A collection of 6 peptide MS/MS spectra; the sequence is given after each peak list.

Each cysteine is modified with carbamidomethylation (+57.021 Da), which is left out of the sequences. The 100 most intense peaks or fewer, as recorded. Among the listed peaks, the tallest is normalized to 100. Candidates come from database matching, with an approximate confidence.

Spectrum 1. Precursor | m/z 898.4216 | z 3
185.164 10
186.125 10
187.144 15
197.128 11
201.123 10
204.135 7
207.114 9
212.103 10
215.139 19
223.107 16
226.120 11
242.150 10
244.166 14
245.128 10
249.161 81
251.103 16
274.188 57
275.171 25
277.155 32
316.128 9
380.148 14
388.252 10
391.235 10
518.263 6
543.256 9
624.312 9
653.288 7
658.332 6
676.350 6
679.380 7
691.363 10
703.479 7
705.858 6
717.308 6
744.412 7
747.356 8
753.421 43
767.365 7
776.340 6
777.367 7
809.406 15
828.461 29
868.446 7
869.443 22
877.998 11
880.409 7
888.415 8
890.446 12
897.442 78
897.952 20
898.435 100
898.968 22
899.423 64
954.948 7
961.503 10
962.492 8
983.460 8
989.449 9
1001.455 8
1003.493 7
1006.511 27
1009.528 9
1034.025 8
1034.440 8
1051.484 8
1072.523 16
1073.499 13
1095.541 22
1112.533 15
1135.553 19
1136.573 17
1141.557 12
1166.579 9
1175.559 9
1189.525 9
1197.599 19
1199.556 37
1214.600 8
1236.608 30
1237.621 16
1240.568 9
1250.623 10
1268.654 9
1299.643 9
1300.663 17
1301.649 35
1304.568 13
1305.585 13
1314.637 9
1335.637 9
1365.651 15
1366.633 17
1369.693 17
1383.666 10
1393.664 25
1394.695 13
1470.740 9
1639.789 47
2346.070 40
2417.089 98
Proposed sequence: IYAGGDQSFAHYALSEDDGPPLDVR
Match confidence: 90%
Other possibilities: none found
Mods: none
Molecular formula: C119H173N31O41
Theoretical neutral mass: 2692.2405 Da
Observed mass: 2692.243 Da
Interpreted peaks: [(249.161, "a2"), (274.188, "y2"), (277.155, "b2"), (679.380, "y6-NH3"), (753.421, "y7"), (868.446, "y8"), (983.460, "y9"), (1112.533, "y10"), (1199.556, "y11"), (1365.651, "y13-H2O"), (1366.633, "y13-NH3"), (1383.666, "y13"), (2346.070, "y22"), (2417.089, "y23")]

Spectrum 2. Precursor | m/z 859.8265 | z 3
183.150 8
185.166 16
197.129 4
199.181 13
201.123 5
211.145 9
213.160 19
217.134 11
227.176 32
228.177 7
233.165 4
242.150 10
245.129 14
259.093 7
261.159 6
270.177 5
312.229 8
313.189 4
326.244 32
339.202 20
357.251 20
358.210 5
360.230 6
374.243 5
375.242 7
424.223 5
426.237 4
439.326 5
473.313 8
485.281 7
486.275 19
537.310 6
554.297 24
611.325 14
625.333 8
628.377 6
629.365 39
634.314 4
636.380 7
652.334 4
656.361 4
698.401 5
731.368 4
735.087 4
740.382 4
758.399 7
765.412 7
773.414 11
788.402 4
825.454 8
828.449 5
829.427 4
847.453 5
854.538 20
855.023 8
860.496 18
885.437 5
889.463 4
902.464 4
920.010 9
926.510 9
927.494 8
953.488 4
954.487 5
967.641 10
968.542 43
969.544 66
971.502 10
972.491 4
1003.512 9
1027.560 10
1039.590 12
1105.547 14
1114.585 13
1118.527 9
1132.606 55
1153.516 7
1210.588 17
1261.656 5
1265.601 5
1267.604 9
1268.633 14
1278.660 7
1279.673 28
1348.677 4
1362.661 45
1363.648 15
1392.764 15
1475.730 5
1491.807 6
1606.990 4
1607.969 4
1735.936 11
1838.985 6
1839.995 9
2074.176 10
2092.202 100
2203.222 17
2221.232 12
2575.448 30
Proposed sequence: FPIQPATDTPLSQTLILIRDPIK
Match confidence: 90%
Other possibilities: none found
Mods: none
Molecular formula: C119H197N29O34
Theoretical neutral mass: 2576.4578 Da
Observed mass: 2576.458 Da
Interpreted peaks: [(217.134, "a2"), (245.129, "b2"), (339.202, "internal-PIQ"), (357.251, "y3"), (358.210, "b3"), (426.237, "internal-PLSQ"), (486.275, "b4"), (628.377, "y5"), (854.538, "y7"), (953.488, "b9-H2O"), (967.641, "y8"), (971.502, "b9"), (1268.633, "b12"), (1606.990, "y14"), (2074.176, "y19-H2O"), (2092.202, "y19"), (2203.222, "b20-H2O"), (2221.232, "b20")]

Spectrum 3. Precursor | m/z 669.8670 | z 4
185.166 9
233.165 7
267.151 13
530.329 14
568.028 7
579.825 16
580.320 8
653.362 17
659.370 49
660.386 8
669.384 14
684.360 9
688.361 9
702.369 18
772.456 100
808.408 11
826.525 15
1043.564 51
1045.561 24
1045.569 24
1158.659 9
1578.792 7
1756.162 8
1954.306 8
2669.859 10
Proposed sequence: LHQHSVPVFIFSAGLGDVLEEIIR
Match confidence: 90%
Other possibilities: none found
Mods: none
Molecular formula: C124H194N32O34
Theoretical neutral mass: 2675.4435 Da
Observed mass: 2675.439 Da
Interpreted peaks: [(530.329, "y4"), (579.825, "b10^2+"), (653.362, "b11^2+"), (659.370, "y5"), (684.360, "b6-H2O"), (688.361, "b12-NH3^2+"), (702.369, "b6"), (772.456, "y6"), (1043.564, "y9"), (1045.561, "b9"), (1158.659, "b10")]

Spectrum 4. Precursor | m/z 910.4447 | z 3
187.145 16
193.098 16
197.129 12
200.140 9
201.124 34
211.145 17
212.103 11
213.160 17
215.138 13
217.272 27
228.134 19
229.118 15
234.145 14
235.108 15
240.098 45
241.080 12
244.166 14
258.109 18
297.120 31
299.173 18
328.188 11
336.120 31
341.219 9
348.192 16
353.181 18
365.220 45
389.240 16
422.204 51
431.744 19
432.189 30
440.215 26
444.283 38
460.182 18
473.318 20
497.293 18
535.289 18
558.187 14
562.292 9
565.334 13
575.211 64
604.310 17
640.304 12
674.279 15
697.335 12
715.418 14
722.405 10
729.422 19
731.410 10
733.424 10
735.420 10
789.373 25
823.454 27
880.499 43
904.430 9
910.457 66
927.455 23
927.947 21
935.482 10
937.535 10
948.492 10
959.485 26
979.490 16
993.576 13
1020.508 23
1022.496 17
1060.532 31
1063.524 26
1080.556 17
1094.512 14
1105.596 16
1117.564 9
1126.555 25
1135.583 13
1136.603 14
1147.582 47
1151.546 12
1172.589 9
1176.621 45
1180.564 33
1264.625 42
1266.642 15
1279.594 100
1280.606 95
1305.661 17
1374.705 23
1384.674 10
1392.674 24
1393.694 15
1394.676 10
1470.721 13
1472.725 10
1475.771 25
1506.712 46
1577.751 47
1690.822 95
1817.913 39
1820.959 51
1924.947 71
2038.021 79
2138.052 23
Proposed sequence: EQGYDVIAYLANIGQDEDFDVARK
Match confidence: 90%
Other possibilities: none found
Mods: none
Molecular formula: C120H181N31O42
Theoretical neutral mass: 2728.2980 Da
Observed mass: 2728.312 Da
Interpreted peaks: [(240.098, "b2-H2O"), (241.080, "b2-NH3"), (258.109, "b2"), (297.120, "b3-H2O"), (299.173, "internal-LAN"), (328.188, "internal-DVI"), (336.120, "internal-GYD"), (348.192, "internal-IAY"), (460.182, "b4-H2O"), (473.318, "y4"), (575.211, "b5-H2O"), (640.304, "y11^2+"), (674.279, "b6-H2O"), (735.420, "y6"), (789.373, "y14^2+"), (904.430, "p-H2O^3+"), (927.455, "y16^2+"), (979.490, "y8"), (1060.532, "y19-NH3^2+"), (1094.512, "y9"), (1117.564, "y20-H2O^2+"), (1126.555, "y20^2+"), (1279.594, "y11"), (1280.606, "y11 M+1"), (1392.674, "y12"), (1506.712, "y13"), (1577.751, "y14"), (1690.822, "y15"), (1924.947, "y17"), (2038.021, "y18")]

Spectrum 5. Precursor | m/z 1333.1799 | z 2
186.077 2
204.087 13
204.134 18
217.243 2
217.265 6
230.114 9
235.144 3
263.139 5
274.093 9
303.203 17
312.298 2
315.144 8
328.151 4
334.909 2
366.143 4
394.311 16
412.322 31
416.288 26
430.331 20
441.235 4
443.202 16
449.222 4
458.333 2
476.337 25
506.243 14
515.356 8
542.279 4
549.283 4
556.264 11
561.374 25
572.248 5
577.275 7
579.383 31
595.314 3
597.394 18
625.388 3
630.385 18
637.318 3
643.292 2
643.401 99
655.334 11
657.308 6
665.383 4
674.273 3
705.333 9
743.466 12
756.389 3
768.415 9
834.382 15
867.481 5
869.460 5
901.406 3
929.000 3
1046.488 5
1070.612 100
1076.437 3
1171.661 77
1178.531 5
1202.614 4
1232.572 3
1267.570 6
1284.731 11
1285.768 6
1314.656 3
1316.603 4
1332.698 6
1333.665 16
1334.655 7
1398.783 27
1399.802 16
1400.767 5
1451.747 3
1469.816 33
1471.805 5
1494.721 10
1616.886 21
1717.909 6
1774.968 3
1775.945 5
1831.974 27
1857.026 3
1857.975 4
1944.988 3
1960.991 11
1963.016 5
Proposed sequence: YVWGAQEGGTFANITPTEIDVLVGK
Match confidence: 99%
Other possibilities: none found
Mods: none
Molecular formula: C122H185N29O38
Theoretical neutral mass: 2664.3435 Da
Observed mass: 2664.345 Da
Interpreted peaks: [(204.134, "y2"), (235.144, "a2"), (263.139, "b2"), (303.203, "y3"), (315.144, "internal-WGA"), (328.151, "internal-PTE"), (416.288, "y4"), (441.235, "internal-PTEI"), (443.202, "internal-WGAQ"), (449.222, "b3"), (506.243, "b4"), (515.356, "y5"), (549.283, "a5"), (556.264, "internal-PTEID"), (577.275, "b5"), (630.385, "y6"), (655.334, "internal-PTEIDV"), (705.333, "b6"), (743.466, "y7"), (834.382, "b7"), (1070.612, "y10"), (1171.661, "y11"), (1178.531, "b11-H2O"), (1267.570, "b12"), (1284.731, "y12"), (1398.783, "y13"), (1469.816, "y14"), (1494.721, "b14"), (1616.886, "y15"), (1717.909, "y16"), (1774.968, "y17"), (1831.974, "y18"), (1960.991, "y19")]

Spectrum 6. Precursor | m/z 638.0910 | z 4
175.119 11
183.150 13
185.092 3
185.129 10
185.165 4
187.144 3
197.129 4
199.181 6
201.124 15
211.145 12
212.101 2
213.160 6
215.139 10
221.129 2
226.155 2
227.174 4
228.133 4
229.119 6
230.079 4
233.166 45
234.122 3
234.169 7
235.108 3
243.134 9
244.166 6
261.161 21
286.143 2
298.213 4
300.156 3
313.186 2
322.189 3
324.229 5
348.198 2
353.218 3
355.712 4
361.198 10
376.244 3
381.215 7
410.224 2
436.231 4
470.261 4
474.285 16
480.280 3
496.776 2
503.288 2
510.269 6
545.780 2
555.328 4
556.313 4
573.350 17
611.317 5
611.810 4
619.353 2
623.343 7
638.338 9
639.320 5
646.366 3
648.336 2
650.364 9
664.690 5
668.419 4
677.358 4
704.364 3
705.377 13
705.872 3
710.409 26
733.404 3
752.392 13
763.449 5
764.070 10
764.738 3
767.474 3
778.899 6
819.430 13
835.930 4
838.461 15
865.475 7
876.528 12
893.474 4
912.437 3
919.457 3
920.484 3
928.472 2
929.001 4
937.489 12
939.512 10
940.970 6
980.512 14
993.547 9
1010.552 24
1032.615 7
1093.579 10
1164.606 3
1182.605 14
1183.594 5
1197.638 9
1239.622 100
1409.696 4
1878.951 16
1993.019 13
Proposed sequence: LFSPLHALNFGIGGDATQHVLWR
Match confidence: 99%
Other possibilities: none found
Mods: none
Molecular formula: C119H177N33O30
Theoretical neutral mass: 2548.3339 Da
Observed mass: 2548.335 Da
Interpreted peaks: [(175.119, "y1"), (183.150, "internal-PL-CO"), (185.092, "internal-SP"), (185.129, "internal-AL"), (185.165, "internal-VL-CO"), (211.145, "internal-PL"), (213.160, "internal-VL"), (228.133, "internal-LN"), (230.079, "internal-GGD"), (233.166, "a2"), (234.169, "a2 M+1"), (235.108, "internal-FS"), (261.161, "b2"), (322.189, "internal-LHA"), (348.198, "b3"), (355.712, "y5^2+"), (361.198, "y2"), (436.231, "internal-HALN"), (470.261, "y7^2+"), (474.285, "y3"), (496.776, "y8-H2O^2+"), (573.350, "y4"), (611.317, "y11-H2O^2+"), (611.810, "y11-NH3^2+"), (646.366, "internal-PLHALN"), (664.690, "y18^3+"), (704.364, "b14-NH3^2+"), (705.377, "y13^2+"), (710.409, "y5"), (778.899, "y14^2+"), (835.930, "y15^2+"), (838.461, "y6"), (919.457, "y17-NH3^2+"), (920.484, "b18^2+"), (939.512, "y7"), (993.547, "b9"), (1010.552, "y8"), (1164.606, "y10-H2O"), (1182.605, "y10"), (1197.638, "b11"), (1239.622, "y11")]

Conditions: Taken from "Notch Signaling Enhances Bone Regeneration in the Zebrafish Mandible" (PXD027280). Material from Danio rerio was analysed. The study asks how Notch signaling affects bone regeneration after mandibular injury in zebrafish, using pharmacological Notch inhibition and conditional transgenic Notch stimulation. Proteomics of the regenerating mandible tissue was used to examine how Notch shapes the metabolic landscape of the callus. For digestion, trypsin was used. The peptides were measured on Q Exactive HF. Peaks come from MaxQuant's processed lists, in which most multiply charged fragments are given as 1+.